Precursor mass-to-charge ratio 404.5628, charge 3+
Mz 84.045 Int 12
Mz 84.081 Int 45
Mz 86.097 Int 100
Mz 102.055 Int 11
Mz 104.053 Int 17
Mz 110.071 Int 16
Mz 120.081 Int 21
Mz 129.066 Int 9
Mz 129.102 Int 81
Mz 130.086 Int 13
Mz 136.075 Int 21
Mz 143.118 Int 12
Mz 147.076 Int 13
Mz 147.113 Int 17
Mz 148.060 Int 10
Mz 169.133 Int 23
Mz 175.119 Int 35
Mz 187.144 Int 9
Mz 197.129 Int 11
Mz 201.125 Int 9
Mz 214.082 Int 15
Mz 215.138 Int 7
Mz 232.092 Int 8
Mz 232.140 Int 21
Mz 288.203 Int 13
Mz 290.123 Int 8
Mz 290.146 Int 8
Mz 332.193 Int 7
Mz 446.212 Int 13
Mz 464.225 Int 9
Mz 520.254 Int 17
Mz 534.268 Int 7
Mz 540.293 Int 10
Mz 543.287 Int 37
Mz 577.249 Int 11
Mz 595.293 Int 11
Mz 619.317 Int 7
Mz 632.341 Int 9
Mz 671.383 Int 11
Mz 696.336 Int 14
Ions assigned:
175.12  y1 +R
232.14  y2 +G
543.29  y5 +PVN(deam)
671.38  y6 +K
232.09  b3 +SSG
214.08  b3-H2O
147.08  a2
84.08  K-NH3 immonium
86.10  L/I immonium
Sequences that fit:
1) SSGIPVKPVN(deam)GR, probability 0.70
Measured neutral mass: 1210.667 Da

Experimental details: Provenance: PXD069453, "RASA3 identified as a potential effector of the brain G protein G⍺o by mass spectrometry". Origin (species): Mus musculus. The sample: material: whole brain lysate immunoprecipitate; treatment: control IgG IP; extract: gel plug in-gel tryptic digest. The digest was prepared with trypsin. Data acquired on Q Exactive Plus.